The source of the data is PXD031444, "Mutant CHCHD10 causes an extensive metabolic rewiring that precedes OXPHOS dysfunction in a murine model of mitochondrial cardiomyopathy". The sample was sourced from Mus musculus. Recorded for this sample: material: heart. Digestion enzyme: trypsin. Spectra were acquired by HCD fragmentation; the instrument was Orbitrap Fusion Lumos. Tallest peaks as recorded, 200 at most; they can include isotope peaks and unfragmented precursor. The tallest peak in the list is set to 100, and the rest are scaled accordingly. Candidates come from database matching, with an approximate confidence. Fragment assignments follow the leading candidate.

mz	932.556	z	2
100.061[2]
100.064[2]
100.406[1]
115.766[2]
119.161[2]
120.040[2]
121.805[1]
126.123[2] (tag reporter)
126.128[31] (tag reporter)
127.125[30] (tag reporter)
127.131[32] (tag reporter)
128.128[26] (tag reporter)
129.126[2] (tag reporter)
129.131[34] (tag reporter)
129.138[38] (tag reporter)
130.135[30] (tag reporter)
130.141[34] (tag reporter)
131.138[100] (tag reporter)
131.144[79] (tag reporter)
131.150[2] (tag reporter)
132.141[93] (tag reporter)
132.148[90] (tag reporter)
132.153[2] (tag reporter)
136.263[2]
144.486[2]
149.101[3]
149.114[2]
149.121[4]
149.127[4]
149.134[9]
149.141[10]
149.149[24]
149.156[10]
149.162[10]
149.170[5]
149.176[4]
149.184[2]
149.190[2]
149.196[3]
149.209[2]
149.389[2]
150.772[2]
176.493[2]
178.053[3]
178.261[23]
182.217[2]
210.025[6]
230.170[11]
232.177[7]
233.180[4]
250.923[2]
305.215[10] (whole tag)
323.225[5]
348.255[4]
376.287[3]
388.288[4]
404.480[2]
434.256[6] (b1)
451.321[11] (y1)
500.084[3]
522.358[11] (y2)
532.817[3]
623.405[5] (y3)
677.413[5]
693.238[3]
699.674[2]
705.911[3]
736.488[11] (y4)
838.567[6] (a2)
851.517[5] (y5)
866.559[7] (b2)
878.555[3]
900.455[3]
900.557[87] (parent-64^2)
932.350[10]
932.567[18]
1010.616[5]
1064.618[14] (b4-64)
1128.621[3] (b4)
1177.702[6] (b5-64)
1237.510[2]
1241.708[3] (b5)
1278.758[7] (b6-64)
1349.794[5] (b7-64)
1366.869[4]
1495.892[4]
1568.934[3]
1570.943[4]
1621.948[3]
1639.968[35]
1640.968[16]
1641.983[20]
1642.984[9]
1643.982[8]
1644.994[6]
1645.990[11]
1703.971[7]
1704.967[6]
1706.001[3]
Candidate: [+304.2071]-EK[+304.2071]M[+15.9949]DLTAK[+304.2071]
Posterior probability: 90%
Monoisotopic mass: 1863.0957 Da | Share of listed intensity explained: 68% | Bonds covered: 7 of 7 | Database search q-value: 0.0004 | Protein: Malate dehydrogenase, cytoplasmic (Mdh1, P14152) | Neutral mass: 1863.097 Da | Stretches of unproven order: none